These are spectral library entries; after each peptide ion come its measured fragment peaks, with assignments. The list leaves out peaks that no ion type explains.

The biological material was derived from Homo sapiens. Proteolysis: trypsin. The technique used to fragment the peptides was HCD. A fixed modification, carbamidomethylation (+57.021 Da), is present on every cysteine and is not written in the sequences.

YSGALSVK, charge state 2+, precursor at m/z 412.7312
(661.389 137) y7
(643.379 18) y7-H2O
(574.357 132) y6
(517.336 10) y5
(446.298 25) y4
(333.214 57) y3
(329.183 27) int SGAL
(290.115 16) b3-H2O
(251.104 53) b2
(246.182 39) y2
(223.108 207) a2
(216.099 11) int SGA
(215.139 17) y4-NH3^2
(147.113 70) y1
(136.076 1000) imm(Y)
(130.087 33) y1-NH3
(129.103 89) y1-H2O
(86.097 169) imm(L/I)
(84.082 112) imm(K-NH3)
(72.082 92) imm(V)
Posterior probability: 99%

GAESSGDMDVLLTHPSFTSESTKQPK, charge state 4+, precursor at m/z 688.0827
(1574.781 87) y14
(1473.732 84) y13
(1336.677 826) y12
(1239.630 73) y11
(1159.569 214) y21^2
(1131.060 95) y20^2
(1074.051 233) y19^2 iso1
(1073.546 153) y19^2
(1008.032 440) y18^2
(950.516 368) y17^2
(904.472 151) y8
(900.981 1000) y16^2
(891.975 79) y16-H2O^2
(844.440 635) y15^2
(835.439 66) y15-H2O^2
(831.403 77) y23^3
(817.444 63) y7
(787.896 388) y14^2
(773.378 92) y21^3
(737.874 307) y13^2 iso1
(737.371 250) y13^2
(728.374 159) y13-H2O^2
(716.039 101) y19^3
(668.843 469) y12^2
(634.351 103) y17^3 iso1
(634.011 80) y17^3
(600.988 88) y16^3
(465.283 125) int LLTH
(419.123 146) int GDMD
(362.102 112) int DMD
(355.197 102) y3-NH3
(354.214 96) y3-H2O
(352.198 93) int LTH
(347.119 104) int SSGD
(345.143 97) b4
(328.187 61) int DVL
(327.129 66) b4-H2O
(260.088 324) int SGD
(258.109 164) b3
(247.075 195) int DM
(244.166 328) y2
(240.098 91) b3-H2O
(239.115 133) int TH
(235.119 84) int HP
(226.156 76) y2-H2O
(219.080 83) int DM-CO
(217.082 143) int ES
(215.103 74) int DV
(199.072 160) int ES-H2O
(189.087 82) int TS
Posterior probability: 99%

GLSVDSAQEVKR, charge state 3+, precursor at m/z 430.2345
(932.481 278) y8
(817.457 143) y7
(730.428 99) y6
(659.385 336) y5
(642.357 18) y5-NH3
(559.795 296) y10^2
(531.327 124) y4
(516.281 88) y9^2
(466.745 381) y8^2
(457.737 41) y8-H2O^2
(424.232 16) prec-H2O^3
(409.230 149) y7^2
(402.283 77) y3
(400.224 15) y7-H2O^2
(365.715 52) y6^2
(330.195 17) y5^2
(321.684 41) y5-NH3^2
(303.215 54) y2
(302.135 65) int SVD
(258.145 48) b3
(240.135 45) b3-H2O
(215.103 16) int VD
(203.067 17) int DS
(201.124 102) int LS
(187.108 180) int SV
(185.056 18) int DS-H2O
(175.119 194) y1
(175.072 39) int DS-CO
(173.129 248) int LS-CO
(171.113 234) b2
(169.098 39) int SV-H2O
(159.113 649) int SV-CO
(143.118 1000) a2
(102.056 18) imm(E)
(101.072 38) imm(Q)
Posterior probability: 99%

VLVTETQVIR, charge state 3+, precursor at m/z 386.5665
(927.519 50) y8-H2O
(846.465 86) y7
(828.456 1000) y7-H2O
(745.415 39) y6
(727.408 583) y6-H2O
(616.372 27) y5
(598.368 70) y5-H2O
(515.331 70) y4
(498.303 54) y4-NH3
(464.266 89) y8-H2O^2
(414.731 424) y7-H2O^2
(364.206 39) y6-H2O^2
(299.687 46) y5-H2O^2
(288.203 161) y2
(213.159 334) b2
(201.123 141) int VT
(185.165 996) a2
(183.112 27) int VT-H2O
(175.119 191) y1
(173.128 192) int VT-CO
Posterior probability: 99%